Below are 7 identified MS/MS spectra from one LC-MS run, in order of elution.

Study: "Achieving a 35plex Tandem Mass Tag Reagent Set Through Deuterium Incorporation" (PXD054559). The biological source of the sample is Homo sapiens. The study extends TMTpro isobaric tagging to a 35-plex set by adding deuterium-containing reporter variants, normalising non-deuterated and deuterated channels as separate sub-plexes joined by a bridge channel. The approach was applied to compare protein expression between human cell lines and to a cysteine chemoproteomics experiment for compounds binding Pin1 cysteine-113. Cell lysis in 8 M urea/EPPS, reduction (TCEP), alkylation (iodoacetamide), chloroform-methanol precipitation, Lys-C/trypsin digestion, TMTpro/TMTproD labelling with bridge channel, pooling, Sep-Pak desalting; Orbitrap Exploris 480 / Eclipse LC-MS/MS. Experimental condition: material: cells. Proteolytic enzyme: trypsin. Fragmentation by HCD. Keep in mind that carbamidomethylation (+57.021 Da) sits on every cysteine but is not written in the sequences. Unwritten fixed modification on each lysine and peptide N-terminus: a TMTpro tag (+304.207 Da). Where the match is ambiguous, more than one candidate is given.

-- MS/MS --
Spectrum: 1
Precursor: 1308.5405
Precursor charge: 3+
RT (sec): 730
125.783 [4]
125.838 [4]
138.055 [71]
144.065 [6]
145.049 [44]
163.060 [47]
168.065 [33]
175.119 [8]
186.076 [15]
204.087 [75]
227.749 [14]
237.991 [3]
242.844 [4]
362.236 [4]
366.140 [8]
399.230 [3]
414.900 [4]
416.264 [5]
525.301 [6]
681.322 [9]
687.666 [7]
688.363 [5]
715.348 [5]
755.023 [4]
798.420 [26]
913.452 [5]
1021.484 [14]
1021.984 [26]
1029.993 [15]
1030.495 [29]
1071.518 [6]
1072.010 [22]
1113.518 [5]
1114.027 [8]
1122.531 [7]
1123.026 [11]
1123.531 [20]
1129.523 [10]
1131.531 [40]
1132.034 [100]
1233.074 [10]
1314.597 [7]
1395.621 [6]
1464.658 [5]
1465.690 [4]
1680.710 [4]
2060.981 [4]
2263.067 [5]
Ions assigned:
* 175.119 = y1
* 416.264 = y3
* 798.420 = y7
* 913.452 = y8
* 1129.523 = y10
* 362.236 = b1
* 525.301 = b2
* 688.363 = b3
* 399.230 = y3-17
* 1680.710 = y14-17
* 138.055 = HexNAc fragment oxonium
* 144.065 = HexNAc fragment oxonium
* 168.065 = HexNAc-2H2O oxonium
* 186.076 = HexNAc-H2O oxonium
* 204.087 = HexNAc oxonium
* 366.140 = HexHexNAc oxonium
* 1029.993 = Y0(2+)
* 1131.531 = Y1(2+)
* 1233.074 = Y2(2+)
* 1030.495 = Y0(2+)+i
* 1132.034 = Y1(2+)+i
Matches:
1. GYYN[Glycan:HexNAc2Hex9]QSEDGSHTLQR | 90%
Modifications: an N-glycan of composition HexNAc2Hex9 on N4
Elemental formula: C151[13C]7H248N26[15N]2O86
Source protein: HLA class I histocompatibility antigen, C alpha chain (HLA-C, P10321)
Order not fixed by the main ion series: N4-Q5, S6-E7, G9-T12, L13-Q14

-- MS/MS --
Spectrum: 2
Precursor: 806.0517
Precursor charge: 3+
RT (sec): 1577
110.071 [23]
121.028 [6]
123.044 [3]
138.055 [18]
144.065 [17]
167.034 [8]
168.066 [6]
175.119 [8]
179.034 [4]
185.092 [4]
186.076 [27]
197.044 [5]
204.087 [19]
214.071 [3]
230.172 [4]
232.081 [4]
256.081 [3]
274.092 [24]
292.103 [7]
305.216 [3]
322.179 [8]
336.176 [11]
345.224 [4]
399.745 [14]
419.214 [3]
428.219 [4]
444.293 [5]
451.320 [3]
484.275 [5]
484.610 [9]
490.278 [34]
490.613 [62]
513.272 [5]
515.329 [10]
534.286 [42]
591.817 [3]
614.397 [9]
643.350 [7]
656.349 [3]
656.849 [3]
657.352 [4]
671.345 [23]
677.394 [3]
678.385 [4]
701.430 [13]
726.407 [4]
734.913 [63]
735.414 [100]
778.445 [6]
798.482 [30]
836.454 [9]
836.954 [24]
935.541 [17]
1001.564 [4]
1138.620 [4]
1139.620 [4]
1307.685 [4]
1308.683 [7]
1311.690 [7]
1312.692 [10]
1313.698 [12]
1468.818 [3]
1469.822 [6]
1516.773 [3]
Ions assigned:
* 175.119 = y1
* 345.224 = y3
* 444.293 = y4
* 515.329 = y5
* 614.397 = y6
* 701.430 = y7
* 798.482 = y8
* 399.745 = y8(2+)
* 935.541 = y9
* 534.286 = b3
* 671.345 = b4
* 336.176 = b4(2+)
* 428.219 = b6(2+)
* 513.272 = b8(2+)
* 419.214 = b6-18(2+)
* 643.350 = a4
* 138.055 = HexNAc fragment oxonium
* 144.065 = HexNAc fragment oxonium
* 168.066 = HexNAc-2H2O oxonium
* 186.076 = HexNAc-H2O oxonium
* 204.087 = HexNAc oxonium
* 274.092 = NeuAc-H2O oxonium
* 292.103 = NeuAc oxonium
* 490.278 = Y0(3+)
* 734.913 = Y0(2+)
* 836.454 = Y1(2+)
* 1468.818 = Y0
* 185.092 = internal PS
* 110.071 = imm H
* 305.216 = cleaved tag
* 735.414 = Y0(2+)+i
Matches:
1. GGDHPS[Glycan:O-HexNAc1Hex1NeuAc2]VAVGIR | 90%
Modifications: O-linked sugar of composition HexNAc1Hex1NeuAc2 on S6
Elemental formula: C93[13C]7H163N21[15N]2O45
Source protein: Alpha-1,6-mannosyl-glycoprotein 2-beta-N-acetylglucosaminyltransferase (MGAT2, Q10469)
Order not fixed by the main ion series: G1-D3, G10-I11

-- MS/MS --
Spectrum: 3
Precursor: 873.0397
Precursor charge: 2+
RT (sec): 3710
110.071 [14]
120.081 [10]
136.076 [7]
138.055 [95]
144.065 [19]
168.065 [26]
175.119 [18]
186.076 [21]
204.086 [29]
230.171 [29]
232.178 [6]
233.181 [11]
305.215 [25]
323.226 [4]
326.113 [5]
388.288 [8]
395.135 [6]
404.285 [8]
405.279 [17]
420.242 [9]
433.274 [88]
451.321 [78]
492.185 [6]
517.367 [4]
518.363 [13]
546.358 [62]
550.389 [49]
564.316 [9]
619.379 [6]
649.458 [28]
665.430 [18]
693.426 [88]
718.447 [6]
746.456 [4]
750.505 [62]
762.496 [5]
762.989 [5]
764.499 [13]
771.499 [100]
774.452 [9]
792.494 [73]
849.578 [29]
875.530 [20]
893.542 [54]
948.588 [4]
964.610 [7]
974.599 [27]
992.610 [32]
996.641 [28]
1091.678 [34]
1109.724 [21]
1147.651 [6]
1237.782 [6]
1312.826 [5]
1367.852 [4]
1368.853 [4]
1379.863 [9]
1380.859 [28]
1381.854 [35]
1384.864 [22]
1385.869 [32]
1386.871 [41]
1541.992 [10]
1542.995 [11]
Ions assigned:
* 451.321 = y1
* 550.389 = y2
* 649.458 = y3
* 750.505 = y4
* 849.578 = y5
* 996.641 = y6
* 1109.724 = y7
* 433.274 = b1
* 546.358 = b2
* 693.426 = b3
* 792.494 = b4
* 893.542 = b5
* 992.610 = b6
* 1091.678 = b7
* 875.530 = b5-18
* 974.599 = b6-18
* 405.279 = a1
* 518.363 = a2
* 665.430 = a3
* 764.499 = a4
* 964.610 = a6
* 138.055 = HexNAc fragment oxonium
* 144.065 = HexNAc fragment oxonium
* 168.065 = HexNAc-2H2O oxonium
* 186.076 = HexNAc-H2O oxonium
* 204.086 = HexNAc oxonium
* 771.499 = Y0(2+)
* 1541.992 = Y0
* 120.081 = imm F
* 305.215 = cleaved tag
* 1542.995 = Y0+i
Matches:
1. QLFVT[Glycan:O-HexNAc1]VVK | 90%
Modifications: O-linked sugar of composition HexNAc1 on T5
Elemental formula: C69[13C]14H139N13[15N]4O22
Source protein: Ankyrin repeat domain-containing protein 17 (ANKRD17, O75179)
Order not fixed by the main ion series: none

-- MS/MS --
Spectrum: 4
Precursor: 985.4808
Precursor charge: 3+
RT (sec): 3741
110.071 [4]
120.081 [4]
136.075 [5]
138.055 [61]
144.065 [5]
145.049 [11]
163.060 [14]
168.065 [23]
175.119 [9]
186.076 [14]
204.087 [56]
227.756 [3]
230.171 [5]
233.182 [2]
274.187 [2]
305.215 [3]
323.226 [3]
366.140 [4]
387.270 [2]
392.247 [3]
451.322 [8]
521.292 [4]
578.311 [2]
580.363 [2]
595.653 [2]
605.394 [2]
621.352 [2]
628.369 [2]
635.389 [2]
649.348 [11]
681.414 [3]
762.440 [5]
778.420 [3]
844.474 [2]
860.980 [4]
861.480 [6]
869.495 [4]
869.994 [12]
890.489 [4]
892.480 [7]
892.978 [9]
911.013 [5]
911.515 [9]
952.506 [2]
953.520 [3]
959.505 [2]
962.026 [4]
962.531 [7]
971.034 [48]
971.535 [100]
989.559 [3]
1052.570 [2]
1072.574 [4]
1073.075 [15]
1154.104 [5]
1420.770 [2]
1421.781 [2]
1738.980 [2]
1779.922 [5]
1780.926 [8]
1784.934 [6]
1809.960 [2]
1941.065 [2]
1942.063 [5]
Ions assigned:
* 175.119 = y1
* 274.187 = y2
* 387.270 = y3
* 635.389 = y5
* 392.247 = b1
* 521.292 = b2
* 578.311 = b3
* 649.348 = b4
* 890.489 = b6
* 989.559 = b7
* 621.352 = a4
* 138.055 = HexNAc fragment oxonium
* 144.065 = HexNAc fragment oxonium
* 168.065 = HexNAc-2H2O oxonium
* 186.076 = HexNAc-H2O oxonium
* 204.087 = HexNAc oxonium
* 366.140 = HexHexNAc oxonium
* 869.495 = Y0(2+)
* 971.034 = Y1(2+)
* 1072.574 = Y2(2+)
* 1941.065 = Y1
* 120.081 = imm F
* 305.215 = cleaved tag
* 971.535 = Y1(2+)+i
* 1942.063 = Y1+i
Matches:
1. SEGAIQVNFTLVR carrying about 1216 Da of N-glycan of unsettled composition | 90%

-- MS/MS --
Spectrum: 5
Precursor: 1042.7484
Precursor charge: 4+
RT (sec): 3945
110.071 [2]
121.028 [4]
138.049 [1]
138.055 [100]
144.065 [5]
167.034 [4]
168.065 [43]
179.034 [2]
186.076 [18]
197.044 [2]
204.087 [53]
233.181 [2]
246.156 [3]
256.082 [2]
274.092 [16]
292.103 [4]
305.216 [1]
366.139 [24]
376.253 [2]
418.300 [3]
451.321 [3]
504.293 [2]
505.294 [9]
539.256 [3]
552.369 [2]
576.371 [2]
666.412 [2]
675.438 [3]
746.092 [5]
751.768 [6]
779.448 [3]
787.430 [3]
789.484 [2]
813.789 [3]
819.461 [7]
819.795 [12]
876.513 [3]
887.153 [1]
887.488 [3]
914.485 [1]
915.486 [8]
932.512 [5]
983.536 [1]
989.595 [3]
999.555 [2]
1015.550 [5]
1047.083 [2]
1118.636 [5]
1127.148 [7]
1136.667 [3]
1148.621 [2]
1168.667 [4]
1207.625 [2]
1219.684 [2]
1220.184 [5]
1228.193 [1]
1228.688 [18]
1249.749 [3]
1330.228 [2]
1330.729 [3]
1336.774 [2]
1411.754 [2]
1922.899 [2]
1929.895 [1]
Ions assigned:
* 451.321 = y1
* 552.369 = y2
* 666.412 = y3
* 418.300 = b1
* 576.371 = b3
* 675.438 = b4
* 789.484 = b5
* 876.513 = b6
* 989.595 = b7
* 1136.667 = b8
* 1249.749 = b9
* 1336.774 = b10
* 138.055 = HexNAc fragment oxonium
* 144.065 = HexNAc fragment oxonium
* 168.065 = HexNAc-2H2O oxonium
* 186.076 = HexNAc-H2O oxonium
* 204.087 = HexNAc oxonium
* 274.092 = NeuAc-H2O oxonium
* 292.103 = NeuAc oxonium
* 366.139 = HexHexNAc oxonium
* 751.768 = Y0(3+)
* 819.461 = Y1(3+)
* 887.153 = Y2(3+)
* 1127.148 = Y0(2+)
* 1228.688 = Y1(2+)
* 1330.228 = Y2(2+)
* 110.071 = imm H
* 305.216 = cleaved tag
* 819.795 = Y1(3+)+i
* 887.488 = Y2(3+)+i
* 1330.729 = Y2(2+)+i
Matches:
1. LSAVNSIFLSHN[Glycan:HexNAc4Hex5NeuAc1]NTK at M+1 | 90%
Modifications: an N-glycan of composition HexNAc4Hex5NeuAc1 on N12
Elemental formula: C161[13C]14H286N28[15N]4O82
Source protein: Adhesion G protein-coupled receptor E5 (ADGRE5, P48960)
Order not fixed by the main ion series: S2-A3, H11-N12

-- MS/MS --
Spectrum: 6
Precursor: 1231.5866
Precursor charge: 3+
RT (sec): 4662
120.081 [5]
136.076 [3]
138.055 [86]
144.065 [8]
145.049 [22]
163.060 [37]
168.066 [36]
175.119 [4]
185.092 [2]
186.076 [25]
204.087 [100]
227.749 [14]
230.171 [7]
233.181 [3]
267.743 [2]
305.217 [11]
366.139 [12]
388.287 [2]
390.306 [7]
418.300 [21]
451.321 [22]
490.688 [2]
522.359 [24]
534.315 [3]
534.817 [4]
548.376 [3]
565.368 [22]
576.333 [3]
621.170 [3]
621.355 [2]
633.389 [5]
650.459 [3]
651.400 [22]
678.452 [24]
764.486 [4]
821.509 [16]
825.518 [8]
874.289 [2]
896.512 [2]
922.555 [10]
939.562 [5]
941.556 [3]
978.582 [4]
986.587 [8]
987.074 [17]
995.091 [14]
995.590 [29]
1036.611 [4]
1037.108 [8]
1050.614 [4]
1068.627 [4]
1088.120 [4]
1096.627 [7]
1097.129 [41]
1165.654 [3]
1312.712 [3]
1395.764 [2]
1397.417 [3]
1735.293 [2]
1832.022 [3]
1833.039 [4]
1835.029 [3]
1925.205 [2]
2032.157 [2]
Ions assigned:
* 451.321 = y1
* 522.359 = y2
* 651.400 = y3
* 764.486 = y4
* 821.509 = y5
* 922.555 = y6
* 1050.614 = y7
* 418.300 = b1
* 565.368 = b2
* 678.452 = b3
* 825.518 = b4
* 939.562 = b5
* 633.389 = y3-18
* 390.306 = a1
* 650.459 = a3
* 138.055 = HexNAc fragment oxonium
* 144.065 = HexNAc fragment oxonium
* 168.066 = HexNAc-2H2O oxonium
* 186.076 = HexNAc-H2O oxonium
* 204.087 = HexNAc oxonium
* 366.139 = HexHexNAc oxonium
* 995.091 = Y0(2+)
* 1096.627 = Y1(2+)
* 120.081 = imm F
* 305.217 = cleaved tag
* 995.590 = Y0(2+)+i
* 1097.129 = Y1(2+)+i
Matches:
1. IFIFN[Glycan:HexNAc2Hex8]QTGIEAK at M+1 | 90%
Modifications: an N-glycan of composition HexNAc2Hex8 on N5
Elemental formula: C145[13C]14H257N19[15N]4O74
Source protein: Thioredoxin domain-containing protein 15 (TXNDC15, Q96J42)
Order not fixed by the main ion series: none

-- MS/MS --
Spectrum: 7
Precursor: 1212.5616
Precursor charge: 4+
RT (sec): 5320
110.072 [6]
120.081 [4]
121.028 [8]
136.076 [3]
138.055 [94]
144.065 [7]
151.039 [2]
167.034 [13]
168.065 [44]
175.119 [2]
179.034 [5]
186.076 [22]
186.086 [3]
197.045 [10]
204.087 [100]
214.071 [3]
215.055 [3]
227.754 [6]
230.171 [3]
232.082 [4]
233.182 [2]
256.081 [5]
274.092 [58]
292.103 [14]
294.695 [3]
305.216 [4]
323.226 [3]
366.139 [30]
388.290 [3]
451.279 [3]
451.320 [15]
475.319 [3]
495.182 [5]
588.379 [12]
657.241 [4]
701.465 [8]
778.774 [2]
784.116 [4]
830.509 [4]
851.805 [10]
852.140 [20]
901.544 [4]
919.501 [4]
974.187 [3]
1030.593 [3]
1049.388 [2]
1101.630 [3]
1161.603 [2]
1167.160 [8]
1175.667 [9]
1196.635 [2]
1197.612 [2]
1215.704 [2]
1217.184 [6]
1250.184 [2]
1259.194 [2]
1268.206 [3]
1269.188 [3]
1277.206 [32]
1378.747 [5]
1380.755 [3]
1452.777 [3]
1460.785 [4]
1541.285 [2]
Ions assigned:
* 451.320 = y1
* 588.379 = y2
* 294.695 = y2(2+)
* 701.465 = y3
* 830.509 = y4
* 901.544 = y5
* 451.279 = y5(2+)
* 1030.593 = y6
* 1101.630 = y7
* 475.319 = b2
* 138.055 = HexNAc fragment oxonium
* 144.065 = HexNAc fragment oxonium
* 168.065 = HexNAc-2H2O oxonium
* 186.076 = HexNAc-H2O oxonium
* 204.087 = HexNAc oxonium
* 274.092 = NeuAc-H2O oxonium
* 292.103 = NeuAc oxonium
* 366.139 = HexHexNAc oxonium
* 657.241 = HexHexNAcNeuAc oxonium
* 784.116 = Y0(3+)
* 851.805 = Y1(3+)
* 919.501 = Y2(3+)
* 1175.667 = Y0(2+)
* 1277.206 = Y1(2+)
* 1378.747 = Y2(2+)
* 110.072 = imm H
* 120.081 = imm F
* 305.216 = cleaved tag
* 852.140 = Y1(3+)+i
Matches:
1. GLGFN[Glycan:HexNAc4Hex5NeuAc3]LTELAEAEIHK at M+1 | 90%
Modifications: an N-glycan of composition HexNAc4Hex5NeuAc3 on N5
Elemental formula: C189[13C]14H327N29[15N]4O100
Source protein: Alpha-1-antiproteinase (SERPINA1, P34955)
Order not fixed by the main ion series: G1-L2, G3-L9